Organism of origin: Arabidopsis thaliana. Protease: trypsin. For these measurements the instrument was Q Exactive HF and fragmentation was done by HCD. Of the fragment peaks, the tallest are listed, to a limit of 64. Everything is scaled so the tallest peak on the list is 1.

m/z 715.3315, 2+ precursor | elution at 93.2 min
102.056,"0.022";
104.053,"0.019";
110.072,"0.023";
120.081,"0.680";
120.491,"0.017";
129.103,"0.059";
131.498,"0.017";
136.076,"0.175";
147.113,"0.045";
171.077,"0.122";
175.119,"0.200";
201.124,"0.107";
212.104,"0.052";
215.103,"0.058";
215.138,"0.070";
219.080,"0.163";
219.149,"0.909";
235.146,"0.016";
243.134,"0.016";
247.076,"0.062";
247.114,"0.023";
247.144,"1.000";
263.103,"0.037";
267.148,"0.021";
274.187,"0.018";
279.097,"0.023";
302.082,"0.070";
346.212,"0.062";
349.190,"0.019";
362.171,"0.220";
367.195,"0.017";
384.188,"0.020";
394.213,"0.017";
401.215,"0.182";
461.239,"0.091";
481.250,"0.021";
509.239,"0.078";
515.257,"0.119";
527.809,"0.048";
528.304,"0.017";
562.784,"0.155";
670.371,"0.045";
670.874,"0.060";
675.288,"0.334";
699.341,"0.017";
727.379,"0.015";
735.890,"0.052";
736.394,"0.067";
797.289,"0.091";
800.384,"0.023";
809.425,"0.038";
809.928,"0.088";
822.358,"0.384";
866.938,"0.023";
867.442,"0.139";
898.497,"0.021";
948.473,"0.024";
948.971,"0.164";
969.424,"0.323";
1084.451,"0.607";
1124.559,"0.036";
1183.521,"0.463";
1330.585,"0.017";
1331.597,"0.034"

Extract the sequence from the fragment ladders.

The precursor ion (m/z 715.3315, charge 2+) has a neutral mass of 1428.648 Da.

Start at 19.018 (water plus a proton) and follow the y series from the C-terminus:
y1 175.119: +156.101 = R
y3 401.215: +226.096 = a gap (could be E + P, in either order)
y4 515.257: +114.042 = N
y5 675.288: +160.031 = C(+57.02)
y6 822.358: +147.070 = F
y7 969.424: +147.066 = F
y8 1084.451: +115.027 = D
y9 1183.521: +99.070 = V
y10 1330.585: +147.064 = F
From the final y ion to the full peptide (MH+): 99.07 = V

The b-ion series, read from the N-terminus, with a start of 1.007 (one proton):
b2 247.144: +246.137 = a gap (could be F + V, in either order)
b3 346.212: +99.068 = V
b4 461.239: +115.027 = D

That gives VFVDFFC(cam)N[226.096]R; these steps do not settle the rest.

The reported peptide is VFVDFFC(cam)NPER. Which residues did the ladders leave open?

Gap 226.096 -> PE (226.095)
The whole peptide comes to 1428.650 Da, against 1428.648 measured.

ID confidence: 99%
Fragment ions: 102.056 (immonium E), 120.081 (immonium F), 175.119 (y1), 212.104 (internal NP), 215.103 (internal VD), 219.149 (a2), 247.144 (b2), 263.103 (internal DF), 346.212 (b3), 362.171 (internal FVD), 384.188 (y3-NH3), 401.215 (y3), 461.239 (b4), 509.239 (internal FVDF), 515.257 (y4), 675.288 (y5), 822.358 (y6), 969.424 (y7), 1084.451 (y8), 1183.521 (y9), 1330.585 (y10)